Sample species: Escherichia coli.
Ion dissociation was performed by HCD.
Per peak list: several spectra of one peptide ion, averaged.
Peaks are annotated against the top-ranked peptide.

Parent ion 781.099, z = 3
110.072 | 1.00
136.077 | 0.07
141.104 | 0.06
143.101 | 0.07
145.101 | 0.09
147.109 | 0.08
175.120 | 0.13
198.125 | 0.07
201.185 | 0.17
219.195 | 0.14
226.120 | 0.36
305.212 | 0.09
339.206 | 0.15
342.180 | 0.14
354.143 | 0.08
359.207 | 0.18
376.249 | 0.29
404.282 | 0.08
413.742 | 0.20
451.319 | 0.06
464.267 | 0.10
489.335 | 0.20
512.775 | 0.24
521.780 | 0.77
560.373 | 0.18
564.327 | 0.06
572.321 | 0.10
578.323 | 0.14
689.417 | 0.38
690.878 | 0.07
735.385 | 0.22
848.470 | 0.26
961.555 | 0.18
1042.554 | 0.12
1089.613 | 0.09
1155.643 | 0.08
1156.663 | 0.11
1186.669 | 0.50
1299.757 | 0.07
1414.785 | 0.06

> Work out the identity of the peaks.
110.072 [Imm-H], 136.077 [Imm-Y], 175.120 [y1], 198.125 [internal PQ-CO], 226.120 [internal PQ], 305.212 [tag ion], 339.206 [internal LPQ], 342.180 [y3-NH3], 354.143 [internal HTD], 359.207 [y3], 376.249 [b1], 413.742 [b5²⁺], 464.267 [b6²⁺], 489.335 [b2], 512.775 [b7-H2O²⁺], 521.780 [b7²⁺], 560.373 [b3], 572.321 [y5], 578.323 [b8²⁺], 689.417 [b4], 690.878 [b10²⁺], 735.385 [y6], 848.470 [y7], 961.555 [y8], 1042.554 [b7], 1089.613 [y9], 1155.643 [b8], 1156.663 [b8 13C], 1186.669 [y10], 1299.757 [y11], 1414.785 [y12]

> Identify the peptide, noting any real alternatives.
[+304.2054]-AIAEHTDLPQILYNVPSR
Confidence: 99%

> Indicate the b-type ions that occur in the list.
b1, b2, b3, b4, b5, b6, b7, b8 and b10.

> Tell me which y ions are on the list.
y1, y3, y5, y6, y7, y8, y9, y10, y11 and y12.